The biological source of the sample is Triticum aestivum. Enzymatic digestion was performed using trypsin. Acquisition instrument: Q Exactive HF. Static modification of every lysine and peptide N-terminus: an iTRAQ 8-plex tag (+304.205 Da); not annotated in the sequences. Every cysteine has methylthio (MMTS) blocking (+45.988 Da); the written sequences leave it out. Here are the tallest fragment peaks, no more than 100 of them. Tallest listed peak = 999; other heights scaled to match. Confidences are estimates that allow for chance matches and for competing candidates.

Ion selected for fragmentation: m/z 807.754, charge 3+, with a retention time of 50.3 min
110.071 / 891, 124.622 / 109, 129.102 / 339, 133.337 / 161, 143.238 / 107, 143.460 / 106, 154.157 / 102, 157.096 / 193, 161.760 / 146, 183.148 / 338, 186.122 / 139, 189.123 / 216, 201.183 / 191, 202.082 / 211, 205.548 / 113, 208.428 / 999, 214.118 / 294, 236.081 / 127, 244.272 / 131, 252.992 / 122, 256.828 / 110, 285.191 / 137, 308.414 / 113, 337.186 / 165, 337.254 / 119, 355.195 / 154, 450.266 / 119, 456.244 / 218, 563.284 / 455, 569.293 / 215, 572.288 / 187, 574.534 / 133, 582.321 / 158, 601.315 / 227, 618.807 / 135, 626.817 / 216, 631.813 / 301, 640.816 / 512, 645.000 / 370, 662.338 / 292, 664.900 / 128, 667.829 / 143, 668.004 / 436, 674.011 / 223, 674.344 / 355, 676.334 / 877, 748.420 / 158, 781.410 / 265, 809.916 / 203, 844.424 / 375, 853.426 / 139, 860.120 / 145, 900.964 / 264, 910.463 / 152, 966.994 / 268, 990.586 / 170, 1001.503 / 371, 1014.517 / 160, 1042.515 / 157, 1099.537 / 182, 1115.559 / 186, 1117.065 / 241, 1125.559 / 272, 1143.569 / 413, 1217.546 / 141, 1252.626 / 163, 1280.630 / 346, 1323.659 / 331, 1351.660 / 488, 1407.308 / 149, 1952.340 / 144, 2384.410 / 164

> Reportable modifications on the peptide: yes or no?
No.

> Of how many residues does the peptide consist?
21 residues long.

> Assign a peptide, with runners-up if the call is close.
* RSAEYMTHAPLGSLNSVGGVA: near certain

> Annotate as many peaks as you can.
immonium H at 110.07, b(9)²⁺ at 676.33, b(8)²⁺ at 640.82, b(9) at 1351.66, b(7)-H2O²⁺ at 563.28, b(7) at 1143.57, b(13)-H2O²⁺ at 844.42, b(16)-H2O²⁺ at 1001.50, b(8) at 1280.63, internal-VG-CO at 129.10, b(8)-H2O²⁺ at 631.81, internal-VGG at 214.12, b(7)-H2O at 1125.56, b(15)²⁺ at 966.99, b(11)²⁺ at 781.41, b(14)-H2O²⁺ at 900.96, b(19)²⁺ at 1117.07, b(5)²⁺ at 456.24, y(2) at 189.12, internal-NS at 202.08, b(12)²⁺ at 809.92, internal-VG at 157.10, b(7)²⁺ at 572.29, a(8) at 1252.63, internal-PLGSLN at 582.32, b(4) at 748.42, b(6) at 1042.52, internal-PLGS at 355.20, b(9)-NH3²⁺ at 667.83, b(13)²⁺ at 853.43

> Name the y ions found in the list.
y2.

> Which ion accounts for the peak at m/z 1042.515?
m/z 1042.515 is identified as b(6), representing the first 6 residues (RSAEYM), charge 1+.

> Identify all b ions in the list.
b4, b5, b6, b7, b8, b9, b11, b12, b13, b15 and b19.

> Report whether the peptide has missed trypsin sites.
Yes: after R1 (1 in all).